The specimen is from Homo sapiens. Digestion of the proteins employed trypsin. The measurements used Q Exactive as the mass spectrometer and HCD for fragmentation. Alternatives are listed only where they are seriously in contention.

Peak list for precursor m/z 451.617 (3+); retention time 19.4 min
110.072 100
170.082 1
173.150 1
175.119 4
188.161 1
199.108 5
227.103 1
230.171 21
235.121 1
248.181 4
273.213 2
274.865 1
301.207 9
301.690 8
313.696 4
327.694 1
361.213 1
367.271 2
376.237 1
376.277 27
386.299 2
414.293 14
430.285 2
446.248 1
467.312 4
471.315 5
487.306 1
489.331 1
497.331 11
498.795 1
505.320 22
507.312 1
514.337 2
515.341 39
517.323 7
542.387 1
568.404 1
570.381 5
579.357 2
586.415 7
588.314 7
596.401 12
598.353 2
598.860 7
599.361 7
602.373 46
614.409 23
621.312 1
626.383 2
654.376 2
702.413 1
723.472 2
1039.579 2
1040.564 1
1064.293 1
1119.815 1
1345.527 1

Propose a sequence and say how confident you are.
(+229.16)-AITVHPEK(+229.16)
Conf.: 99%

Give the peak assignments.
y1 376.277
y2 505.320
y3 602.373
y3 2+ 301.690
b1 301.207
b2 414.293
b3 515.341
b4 614.409
b5 2+ 376.237
y2-H2O 487.306
y4-H2O 2+ 361.213
b3-H2O 497.331
b4-H2O 596.401
a1 273.213
a2 386.299
a4 586.415
int. PE-CO 199.108
int. PE 227.103
int. HP 235.121
immonium H 110.072
cleaved tag 230.171

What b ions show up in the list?
b1, b2, b3, b4 and b5.